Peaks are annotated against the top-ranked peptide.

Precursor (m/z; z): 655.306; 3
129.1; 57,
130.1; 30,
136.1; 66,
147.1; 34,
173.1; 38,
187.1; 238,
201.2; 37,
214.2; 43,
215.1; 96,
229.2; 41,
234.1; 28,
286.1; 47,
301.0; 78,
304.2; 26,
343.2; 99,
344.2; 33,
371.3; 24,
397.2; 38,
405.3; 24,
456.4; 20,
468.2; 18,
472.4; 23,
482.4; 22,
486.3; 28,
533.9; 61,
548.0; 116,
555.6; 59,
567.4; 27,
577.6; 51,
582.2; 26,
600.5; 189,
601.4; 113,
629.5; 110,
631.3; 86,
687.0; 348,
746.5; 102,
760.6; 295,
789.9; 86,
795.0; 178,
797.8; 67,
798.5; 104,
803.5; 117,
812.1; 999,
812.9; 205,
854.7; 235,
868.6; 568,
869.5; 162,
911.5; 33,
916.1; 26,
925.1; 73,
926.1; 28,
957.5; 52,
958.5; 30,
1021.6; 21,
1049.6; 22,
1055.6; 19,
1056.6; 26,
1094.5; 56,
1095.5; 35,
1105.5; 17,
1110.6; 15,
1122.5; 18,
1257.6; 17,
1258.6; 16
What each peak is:
229.2 → y2
304.2 → b2
405.3 → b3
631.3 → b5
957.5 → b8
1094.5 → b9
548.0 → b9++
1257.6 → b10
629.5 → b10++
687.0 → b11++
760.6 → b12++
812.1 → b13++
868.6 → b14++
925.1 → b15++
600.5 → y15-H2O+++
286.1 → b2-H2O
916.1 → b15-H2O++
136.1 → imm(Y)
958.5 → b8 isotope
1095.5 → b9 isotope
1258.6 → b10 isotope
Call: FRTPEPDNHYDFCLIP
Probability correct: 0.99
Formula: C90H126N22O26S; Matched intensity: 54%; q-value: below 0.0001; Protein: Protein BEX4 (Bex4, Q9CWT2); Taxon: Mus musculus; Precursor neutral mass: 1962.896 Da

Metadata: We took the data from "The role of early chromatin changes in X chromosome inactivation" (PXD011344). Organism of origin: Mus musculus. Digested with trypsin. Spectra were acquired by HCD fragmentation; the instrument was Orbitrap Fusion. Low-resolution MS/MS; allow 0.5 m/z on fragment masses.